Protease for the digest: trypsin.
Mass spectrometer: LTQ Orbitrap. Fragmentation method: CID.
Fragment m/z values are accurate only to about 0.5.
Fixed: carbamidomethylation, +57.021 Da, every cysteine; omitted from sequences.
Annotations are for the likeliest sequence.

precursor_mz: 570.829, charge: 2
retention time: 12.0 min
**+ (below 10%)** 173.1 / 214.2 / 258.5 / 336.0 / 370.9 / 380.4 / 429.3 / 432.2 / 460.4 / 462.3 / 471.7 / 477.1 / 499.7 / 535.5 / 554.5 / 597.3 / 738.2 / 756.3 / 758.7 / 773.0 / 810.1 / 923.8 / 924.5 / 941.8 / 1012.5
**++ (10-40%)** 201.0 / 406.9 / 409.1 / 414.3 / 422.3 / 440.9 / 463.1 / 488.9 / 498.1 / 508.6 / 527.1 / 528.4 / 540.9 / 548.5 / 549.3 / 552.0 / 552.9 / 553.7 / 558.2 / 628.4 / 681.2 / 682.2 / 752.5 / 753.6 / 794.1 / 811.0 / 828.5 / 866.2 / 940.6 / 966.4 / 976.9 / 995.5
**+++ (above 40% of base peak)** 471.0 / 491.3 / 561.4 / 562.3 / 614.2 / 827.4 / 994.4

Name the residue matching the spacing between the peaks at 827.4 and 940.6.
The peaks are 113.2 apart, matching leucine or isoleucine (L/I) with residue mass 113.1.

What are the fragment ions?
614.2 (y5), 827.4 (y7), 414.3 (y7++), 940.6 (y8), 471.0 (y8++), 201.0 (b2), 752.5 (b7), 866.2 (b8), 994.4 (b9), 173.1 (a2), 527.1 (b5 or y9++), 561.4 (prec-H2O++), 828.5 (y7 isotope), 995.5 (b9 isotope)

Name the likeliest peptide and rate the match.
{"SLIGRPQNQK": "99%"}

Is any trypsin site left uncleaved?
Missed sites: 0.

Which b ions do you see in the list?
b2, b7, b8 and b9.